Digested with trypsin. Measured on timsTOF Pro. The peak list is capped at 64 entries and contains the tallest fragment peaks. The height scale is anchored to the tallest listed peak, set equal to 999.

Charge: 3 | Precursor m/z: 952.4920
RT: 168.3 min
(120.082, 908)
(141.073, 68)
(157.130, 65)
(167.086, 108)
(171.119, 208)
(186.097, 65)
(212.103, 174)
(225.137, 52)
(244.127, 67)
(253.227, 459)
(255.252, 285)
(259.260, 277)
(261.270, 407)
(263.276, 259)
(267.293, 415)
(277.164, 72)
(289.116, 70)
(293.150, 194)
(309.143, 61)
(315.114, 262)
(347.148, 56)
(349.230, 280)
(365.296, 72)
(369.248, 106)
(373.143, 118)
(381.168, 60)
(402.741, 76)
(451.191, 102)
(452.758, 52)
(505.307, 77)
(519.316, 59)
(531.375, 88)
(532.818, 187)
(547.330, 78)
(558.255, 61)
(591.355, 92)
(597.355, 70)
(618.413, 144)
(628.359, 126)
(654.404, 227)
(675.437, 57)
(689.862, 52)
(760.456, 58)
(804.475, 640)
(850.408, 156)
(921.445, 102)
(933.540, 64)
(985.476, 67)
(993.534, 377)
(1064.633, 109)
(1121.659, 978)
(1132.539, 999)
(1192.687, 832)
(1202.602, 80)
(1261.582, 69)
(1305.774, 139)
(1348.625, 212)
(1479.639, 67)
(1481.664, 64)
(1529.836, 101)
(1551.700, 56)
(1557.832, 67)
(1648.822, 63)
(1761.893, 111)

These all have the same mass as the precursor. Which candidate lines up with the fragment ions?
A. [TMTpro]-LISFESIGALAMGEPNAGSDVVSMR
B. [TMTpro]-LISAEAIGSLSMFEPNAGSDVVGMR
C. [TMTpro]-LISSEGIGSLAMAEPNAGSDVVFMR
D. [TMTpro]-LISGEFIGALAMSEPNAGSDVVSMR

D fits best. Matched b and y ions per candidate: 6 for A, 2 for B, 2 for C and 14 for D.

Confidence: 0.99
Fragment matches:
1132.539 → y11
1121.659 → b8
120.082 → imm. F
1192.687 → b9
804.475 → b5
1348.625 → y13
212.103 → internal PN
850.408 → y8
618.413 → b3
1305.774 → b10
1064.633 → b7
921.445 → y9
531.375 → b2
1261.582 → y12
1479.639 → y14
933.540 → b6-H2O
558.255 → y11-NH3++
675.437 → b4